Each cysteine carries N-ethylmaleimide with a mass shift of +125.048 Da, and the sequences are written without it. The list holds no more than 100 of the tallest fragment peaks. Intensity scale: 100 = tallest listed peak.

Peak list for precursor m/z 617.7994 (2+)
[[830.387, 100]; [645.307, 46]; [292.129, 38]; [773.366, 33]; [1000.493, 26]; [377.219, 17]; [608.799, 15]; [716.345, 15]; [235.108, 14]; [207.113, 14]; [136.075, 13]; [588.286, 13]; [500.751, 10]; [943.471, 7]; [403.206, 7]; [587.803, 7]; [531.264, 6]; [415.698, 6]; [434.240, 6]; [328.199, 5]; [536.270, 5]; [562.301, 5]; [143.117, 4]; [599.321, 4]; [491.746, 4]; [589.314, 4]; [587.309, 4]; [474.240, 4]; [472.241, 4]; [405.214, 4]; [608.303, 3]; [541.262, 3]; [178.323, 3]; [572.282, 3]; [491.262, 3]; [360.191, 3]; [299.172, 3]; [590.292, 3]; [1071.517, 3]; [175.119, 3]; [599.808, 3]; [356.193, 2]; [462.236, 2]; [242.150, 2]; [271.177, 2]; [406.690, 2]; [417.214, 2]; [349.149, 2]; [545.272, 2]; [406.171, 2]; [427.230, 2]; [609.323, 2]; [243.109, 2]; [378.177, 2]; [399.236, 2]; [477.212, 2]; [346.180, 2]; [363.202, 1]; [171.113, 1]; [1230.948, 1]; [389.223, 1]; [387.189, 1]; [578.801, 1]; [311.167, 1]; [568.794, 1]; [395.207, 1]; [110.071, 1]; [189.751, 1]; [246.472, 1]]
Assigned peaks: 175.119 (y1 +R); 346.180 (y4 +GGG); 403.206 (y5 +G); 474.240 (y6 +A); 531.264 (y7 +G); 588.286 (y8 +G); 645.307 (y9 +G); 716.345 (y10 +A); 773.366 (y11 +G); 387.189 (y11^2); 830.387 (y12 +G); 415.698 (y12^2); 943.471 (y13 +L); 472.241 (y13^2); 1000.493 (y14 +G); 500.751 (y14^2); 536.270 (y15^2 +A); 235.108 (b2 +YA); 292.129 (b3 +G); 405.214 (b4 +L); 462.236 (b5 +G); 590.292 (b7 +GA); 572.282 (b7-18); 207.113 (a2); 377.219 (a4); 434.240 (a5); 562.301 (a7); 608.799 (precursor-18^2); 143.117 (GL-28 internal); 171.113 (GL internal); 242.150 (AGL internal); 243.109 (GGAG internal); 299.172 (AGLG internal); 136.075 (Y immonium)
Best hit: YAGLGGAGGGAGGGGR
Confidence in the match: very strong
Not ruled out: none found
Modifications: none
Precursor mass error: -0.6 ppm
Explained intensity: 84%
Cleavages seen: 13 of 15
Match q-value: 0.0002
Precursor neutral mass: 1233.584 Da

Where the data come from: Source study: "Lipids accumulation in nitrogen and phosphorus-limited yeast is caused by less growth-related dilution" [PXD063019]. Species in the dataset: Yarrowia lipolytica and Rhodotorula toruloides. The protein sample was treated with trypsin for digestion. Fragmentation used: HCD.